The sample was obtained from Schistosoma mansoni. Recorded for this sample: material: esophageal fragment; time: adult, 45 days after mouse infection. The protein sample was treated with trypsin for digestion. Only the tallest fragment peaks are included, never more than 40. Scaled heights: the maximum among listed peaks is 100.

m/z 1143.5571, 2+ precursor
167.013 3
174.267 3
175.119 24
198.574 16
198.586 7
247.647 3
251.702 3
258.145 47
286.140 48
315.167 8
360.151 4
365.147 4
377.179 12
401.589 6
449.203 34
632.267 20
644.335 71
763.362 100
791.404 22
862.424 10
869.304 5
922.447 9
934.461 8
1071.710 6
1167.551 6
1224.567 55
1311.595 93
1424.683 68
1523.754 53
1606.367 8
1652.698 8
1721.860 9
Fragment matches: 175.119 is y1+; 258.145 is a2+; 286.140 is b2+; 315.167 is int(SNI); 360.151 is y3-NH3+; 365.147 is int(YSN); 377.179 is y3+; 449.203 is b3+; 632.267 is b5-H2O+; 644.335 is y6+; 763.362 is b6+; 791.404 is y7+; 862.424 is b7+; 922.447 is y8+; 1167.551 is y11+; 1224.567 is y12+; 1311.595 is y13+; 1424.683 is y14+; 1523.754 is y15+
Candidate peptides:
  (+57.02)-DLYSNIVLSGGSTMFPGISDR, moderate
Observed mass: 2285.100 Da